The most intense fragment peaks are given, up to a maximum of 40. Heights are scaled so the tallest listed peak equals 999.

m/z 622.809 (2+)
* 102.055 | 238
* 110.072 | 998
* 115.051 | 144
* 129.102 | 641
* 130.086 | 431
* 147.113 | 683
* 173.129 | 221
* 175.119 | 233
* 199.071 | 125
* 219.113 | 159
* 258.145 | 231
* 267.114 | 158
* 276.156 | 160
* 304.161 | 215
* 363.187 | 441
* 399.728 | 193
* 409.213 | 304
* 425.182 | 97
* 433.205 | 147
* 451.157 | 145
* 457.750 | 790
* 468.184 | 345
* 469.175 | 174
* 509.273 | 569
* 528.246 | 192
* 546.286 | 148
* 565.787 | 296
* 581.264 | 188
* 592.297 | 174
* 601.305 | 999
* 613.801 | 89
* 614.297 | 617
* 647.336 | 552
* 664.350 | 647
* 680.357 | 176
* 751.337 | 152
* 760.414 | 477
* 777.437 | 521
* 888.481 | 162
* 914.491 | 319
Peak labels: 147.113 = y(1), 276.156 = y(2), 363.187 = y(3), 664.350 = y(6), 777.437 = y(7), 914.491 = y(8), 457.750 = y(8)++, 565.787 = y(10)++, 115.051 = b(1), 468.184 = b(4), 581.264 = b(5), 129.102 = y(1)-H2O, 130.086 = y(1)-NH3, 258.145 = y(2)-H2O, 760.414 = y(7)-NH3, 751.337 = b(7)-H2O, 613.801 = prec-H2O++, 614.297 = prec-NH3++, 102.055 = E immonium, 110.072 = H immonium
Likeliest peptide: (+43.01)-ASEHLSTLSEK
How sure: 0.85
Modified residues: carbamylation on the N-terminus; Calculated monoisotopic mass: 1243.6044 Da; Bond coverage: 7 of 10; Protein: Apolipoprotein A-I (APOA1, F7FQM7); Location: 220-230; Order taken from the database: S2-E3, S6-L8

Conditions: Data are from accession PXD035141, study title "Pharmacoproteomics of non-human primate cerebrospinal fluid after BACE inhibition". Source organism: Macaca mulatta. Sample details: material: cerebrospinal fluid. Proteins were proteolysed with trypsin. Which instrument and fragmentation? Q Exactive and HCD.